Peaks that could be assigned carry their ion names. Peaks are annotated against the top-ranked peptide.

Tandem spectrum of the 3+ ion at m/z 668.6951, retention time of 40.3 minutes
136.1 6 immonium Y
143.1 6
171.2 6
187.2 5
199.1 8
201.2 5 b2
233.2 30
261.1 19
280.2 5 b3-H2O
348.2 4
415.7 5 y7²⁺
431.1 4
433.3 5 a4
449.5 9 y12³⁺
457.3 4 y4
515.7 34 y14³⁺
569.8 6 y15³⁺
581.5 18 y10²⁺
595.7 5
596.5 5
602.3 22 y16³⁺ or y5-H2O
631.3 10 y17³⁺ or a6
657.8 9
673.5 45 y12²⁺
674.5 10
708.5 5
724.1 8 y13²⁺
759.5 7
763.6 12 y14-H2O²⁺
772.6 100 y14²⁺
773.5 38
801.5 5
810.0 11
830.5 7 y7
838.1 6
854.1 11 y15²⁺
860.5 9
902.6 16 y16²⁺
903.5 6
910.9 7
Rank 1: LSPYPTPSPPHPLYPGRK (90%)
Formula: C95H142N24O24; Calculated mass: 2003.0629 Da; Share of listed intensity explained: 61%; Backbone bonds with an ion: 8 of 17; Protein: Tight junction-associated protein 1 (Tjap1, Q9DCD5); Protein positions: 308-325; Observed mass: 2003.063 Da; Residues the ladder does not order: L1-S2, P7-S8, P9-H11, P12-Y14, P15-K18

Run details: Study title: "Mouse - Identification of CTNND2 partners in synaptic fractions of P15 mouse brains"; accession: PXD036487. The sample was prepared from Mus musculus. Conditions of this sample: strain: Swiss; material: brain synaptic membrane fraction; time: postnatal day 15. Protein digestion was performed with trypsin. Fragmentation by HCD; spectra measured on Orbitrap Fusion. Fragments were measured at unit resolution, so match them within 0.5 m/z.